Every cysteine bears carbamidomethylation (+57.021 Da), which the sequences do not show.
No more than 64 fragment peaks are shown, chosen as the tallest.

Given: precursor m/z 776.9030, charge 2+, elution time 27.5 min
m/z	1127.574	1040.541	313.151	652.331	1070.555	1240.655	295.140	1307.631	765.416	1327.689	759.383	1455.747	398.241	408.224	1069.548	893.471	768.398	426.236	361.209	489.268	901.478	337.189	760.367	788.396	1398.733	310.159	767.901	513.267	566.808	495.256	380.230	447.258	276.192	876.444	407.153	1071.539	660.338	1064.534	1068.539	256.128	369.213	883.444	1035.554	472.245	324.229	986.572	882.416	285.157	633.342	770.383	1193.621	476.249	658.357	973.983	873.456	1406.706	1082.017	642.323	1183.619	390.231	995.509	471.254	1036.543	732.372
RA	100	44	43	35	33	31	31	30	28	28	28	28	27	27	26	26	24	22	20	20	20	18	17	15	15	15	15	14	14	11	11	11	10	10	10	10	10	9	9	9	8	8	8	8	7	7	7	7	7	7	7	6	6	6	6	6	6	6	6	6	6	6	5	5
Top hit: PGASLSFQLYQDVK (firm)
Modified residues: none
Chemical formula: C71H109N17O22
Calculated monoisotopic mass: 1551.7933 Da
Share of listed intensity explained: 70%
Precursor neutral mass: 1551.791 Da
Residues whose order the peaks leave open: none
Peaks accounted for: 361.21 = y3, 489.27 = y4, 652.33 = y5, 765.42 = y6, 893.47 = y7, 1040.54 = y8, 1127.57 = y9, 1240.66 = y10, 1327.69 = y11, 1398.73 = y12, 1455.75 = y13, 313.15 = b4, 426.24 = b5, 513.27 = b6, 660.34 = b7, 788.40 = b8, 901.48 = b9, 1064.53 = b10, 1307.63 = b12, 1406.71 = b13, 471.25 = y4-H2O, 472.25 = y4-NH3, 876.44 = y7-NH3, 295.14 = b4-H2O, 408.22 = b5-H2O, 495.26 = b6-H2O, 642.32 = b7-H2O, 770.38 = b8-H2O, 285.16 = a4, 398.24 = a5, 1036.54 = a10, 767.90 = p-H2O++, 768.40 = p-NH3++, 407.15 = YQD internal, 476.25 = LSFQ internal

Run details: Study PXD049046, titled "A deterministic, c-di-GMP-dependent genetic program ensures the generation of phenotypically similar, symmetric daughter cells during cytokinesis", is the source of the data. The sample comes from Myxococcus xanthus. The sample: material: cells; treatment: biotin 100 µM and cephalexin 35 µg/ml; time: 4 h; medium: 1% CTT liquid medium; extract: streptavidin enrichment of biotinylated proteins, on-bead tryptic digest. Cleaved with trypsin. Instrument: Orbitrap Exploris 480, HCD.